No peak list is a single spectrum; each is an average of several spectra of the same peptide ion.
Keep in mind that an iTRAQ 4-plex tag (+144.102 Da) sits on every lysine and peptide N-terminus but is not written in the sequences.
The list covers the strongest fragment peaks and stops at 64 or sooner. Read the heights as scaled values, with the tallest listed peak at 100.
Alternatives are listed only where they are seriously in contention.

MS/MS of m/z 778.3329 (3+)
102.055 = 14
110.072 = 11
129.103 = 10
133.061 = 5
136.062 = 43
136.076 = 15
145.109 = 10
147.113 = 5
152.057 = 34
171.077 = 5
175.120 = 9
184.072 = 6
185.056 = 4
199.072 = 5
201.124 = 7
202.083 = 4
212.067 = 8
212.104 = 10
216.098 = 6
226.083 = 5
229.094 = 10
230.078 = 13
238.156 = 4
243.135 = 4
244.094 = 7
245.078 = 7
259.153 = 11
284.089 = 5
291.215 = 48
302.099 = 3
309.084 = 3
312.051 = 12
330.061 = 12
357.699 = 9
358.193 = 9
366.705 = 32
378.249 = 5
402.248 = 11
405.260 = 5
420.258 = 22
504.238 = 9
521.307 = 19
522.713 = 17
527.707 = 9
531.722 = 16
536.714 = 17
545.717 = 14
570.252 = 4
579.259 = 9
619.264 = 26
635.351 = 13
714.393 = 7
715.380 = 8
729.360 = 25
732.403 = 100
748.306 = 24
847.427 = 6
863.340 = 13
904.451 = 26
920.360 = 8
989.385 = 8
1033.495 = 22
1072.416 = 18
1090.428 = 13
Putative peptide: NMNDENGS[Phospho]TIEGDPNTEK [55%]; NMNDENGST[Phospho]IEGDPNTEK [40%]
Same sequence; the site is what is uncertain.
Assignments for the leading candidate: [(732.403, "y5+"), (291.215, "y1+"), (366.705, "y5++"), (619.264, "b4+"), (904.451, "y7+"), (748.306, "b5+"), (1033.495, "y8+"), (420.258, "y2+"), (521.307, "y3+"), (102.055, "immonium E"), (230.078, "int. ND"), (635.351, "y4+"), (259.153, "b1+"), (402.248, "y2-H2O+"), (212.104, "int. PN"), (145.109, "cleaved tag"), (357.699, "y5-H2O++"), (504.238, "b3+"), (358.193, "y5-NH3++"), (715.380, "y5-NH3+"), (714.393, "y5-H2O+"), (244.094, "int. EN"), (245.078, "int. DE"), (216.098, "int. NT"), (847.427, "y6+"), (226.083, "int. EN-H2O"), (284.089, "int. EGD-H2O"), (202.083, "int. ND-CO"), (243.135, "int. IE"), (302.099, "int. EGD")]

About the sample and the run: Biological source: Plasmodium falciparum. MS2 fragmentation method: HCD.